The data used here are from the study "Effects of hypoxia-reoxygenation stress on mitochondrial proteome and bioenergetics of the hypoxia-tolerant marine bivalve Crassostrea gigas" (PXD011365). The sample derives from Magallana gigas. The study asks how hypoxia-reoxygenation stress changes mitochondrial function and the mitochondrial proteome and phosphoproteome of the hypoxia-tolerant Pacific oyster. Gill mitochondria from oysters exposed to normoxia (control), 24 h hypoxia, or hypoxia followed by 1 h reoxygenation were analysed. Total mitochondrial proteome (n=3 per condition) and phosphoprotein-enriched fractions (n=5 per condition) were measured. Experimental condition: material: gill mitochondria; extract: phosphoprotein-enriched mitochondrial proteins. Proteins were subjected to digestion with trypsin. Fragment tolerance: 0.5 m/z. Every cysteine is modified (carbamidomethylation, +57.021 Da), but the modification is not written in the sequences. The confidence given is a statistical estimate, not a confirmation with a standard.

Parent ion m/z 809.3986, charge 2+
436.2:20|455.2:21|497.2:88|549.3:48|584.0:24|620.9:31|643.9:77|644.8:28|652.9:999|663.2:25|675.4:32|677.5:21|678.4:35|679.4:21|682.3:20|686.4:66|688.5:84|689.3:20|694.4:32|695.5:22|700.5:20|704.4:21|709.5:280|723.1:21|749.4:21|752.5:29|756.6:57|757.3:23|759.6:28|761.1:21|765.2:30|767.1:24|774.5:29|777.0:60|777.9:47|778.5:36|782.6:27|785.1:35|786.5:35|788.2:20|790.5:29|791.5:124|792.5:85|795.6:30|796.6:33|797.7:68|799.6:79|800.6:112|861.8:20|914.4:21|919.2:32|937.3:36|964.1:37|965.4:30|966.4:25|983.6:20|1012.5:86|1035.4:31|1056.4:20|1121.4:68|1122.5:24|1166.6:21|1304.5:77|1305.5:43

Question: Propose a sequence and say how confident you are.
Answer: SLLPNQDTAELM[+15.9949]NR
Chance of being right: 99%

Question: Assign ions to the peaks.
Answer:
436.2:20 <y3>|455.2:21 <none>|497.2:88 <a5>|549.3:48 <y4>|584.0:24 <none>|620.9:31 <none>|643.9:77 <none>|644.8:28 <none>|652.9:999 <y11++>|663.2:25 <none>|675.4:32 <none>|677.5:21 <none>|678.4:35 <y5>|679.4:21 <y5 iso1>|682.3:20 <none>|686.4:66 <none>|688.5:84 <none>|689.3:20 <none>|694.4:32 <none>|695.5:22 <none>|700.5:20 <none>|704.4:21 <none>|709.5:280 <y12++>|723.1:21 <none>|749.4:21 <y6>|752.5:29 <none>|756.6:57 <none>|757.3:23 <none>|759.6:28 <none>|761.1:21 <none>|765.2:30 <none>|767.1:24 <none>|774.5:29 <none>|777.0:60 <none>|777.9:47 <none>|778.5:36 <none>|782.6:27 <none>|785.1:35 <none>|786.5:35 <none>|788.2:20 <none>|790.5:29 <none>|791.5:124 <none>|792.5:85 <none>|795.6:30 <none>|796.6:33 <none>|797.7:68 <none>|799.6:79 <none>|800.6:112 <prec-H2O++>|861.8:20 <none>|914.4:21 <none>|919.2:32 <none>|937.3:36 <none>|964.1:37 <none>|965.4:30 <y8>|966.4:25 <none>|983.6:20 <none>|1012.5:86 <none>|1035.4:31 <none>|1056.4:20 <none>|1121.4:68 <none>|1122.5:24 <none>|1166.6:21 <none>|1304.5:77 <y11>|1305.5:43 <y11 iso1>

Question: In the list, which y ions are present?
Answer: y3, y4, y5, y6, y8, y11 and y12.

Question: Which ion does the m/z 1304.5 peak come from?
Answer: m/z 1304.5 is labelled y11, which refers to the last 11 residues (PNQDTAELMNR), charge 1+.

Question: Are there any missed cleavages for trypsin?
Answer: None.

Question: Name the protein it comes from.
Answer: Beta-hexosaminidase bacterial type N-terminal domain-containing protein (A0A8W8HZ24), residues 905 to 918.